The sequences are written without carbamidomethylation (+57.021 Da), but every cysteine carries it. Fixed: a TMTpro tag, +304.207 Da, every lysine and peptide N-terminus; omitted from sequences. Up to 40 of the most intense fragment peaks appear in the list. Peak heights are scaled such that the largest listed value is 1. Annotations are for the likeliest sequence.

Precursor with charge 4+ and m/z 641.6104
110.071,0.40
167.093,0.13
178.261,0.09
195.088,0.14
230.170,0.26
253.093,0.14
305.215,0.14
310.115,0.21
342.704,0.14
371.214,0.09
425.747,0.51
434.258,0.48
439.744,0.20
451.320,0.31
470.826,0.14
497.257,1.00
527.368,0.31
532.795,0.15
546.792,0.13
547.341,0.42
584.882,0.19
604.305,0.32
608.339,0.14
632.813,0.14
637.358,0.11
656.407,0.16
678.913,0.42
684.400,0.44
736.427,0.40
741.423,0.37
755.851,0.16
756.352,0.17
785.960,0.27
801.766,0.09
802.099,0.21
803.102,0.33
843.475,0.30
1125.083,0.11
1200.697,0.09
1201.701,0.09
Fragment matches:
  451.32 y1 +K
  470.83 y3++ +GK
  527.37 y4++ +L
  584.88 y5++ +D
  678.91 y7++ +GM
  736.43 y8++ +D
  785.96 y9++ +V
  843.48 y10++ +D
  608.34 y11+++ +H
  434.26 b1 +E
  547.34 b2 +I
  684.40 b3 +H
  342.70 b3++
  741.42 b4 +G
  371.21 b4++
  439.74 b5++ +H
  497.26 b6++ +D
  546.79 b7++ +V
  604.31 b8++ +D
  632.81 b9++ +G
  755.85 b11++ +MD
  656.41 a3
  637.36 precursor-NH3++++
  167.09 internal HG-CO
  195.09 internal HG
  253.09 internal HD
  310.12 internal GHD
  110.07 Imm-H
  305.22 cleaved tag
  756.35 b11++ isotope
Best match: EIHGHDVDGMDLGKK
Assignment confidence: 99%
Competing matches: none
PTMs: only the fixed ones; Calculated mass: 2562.4046 Da; Precursor error: +3.1 ppm; Share of listed intensity explained: 81%; Cleavages seen: 13 of 14; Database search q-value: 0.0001; Source protein: Myozenin-2 (Myoz2, Q9JJW5); Protein's organism: Mus musculus; Precursor neutral mass: 2562.412 Da

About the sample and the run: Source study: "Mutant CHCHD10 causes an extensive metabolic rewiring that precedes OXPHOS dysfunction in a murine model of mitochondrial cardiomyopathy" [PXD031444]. Organism of origin: Mus musculus. Sample conditions: material: heart. Enzyme used for proteolysis: trypsin. Fragmentation: HCD; instrument: Orbitrap Fusion Lumos.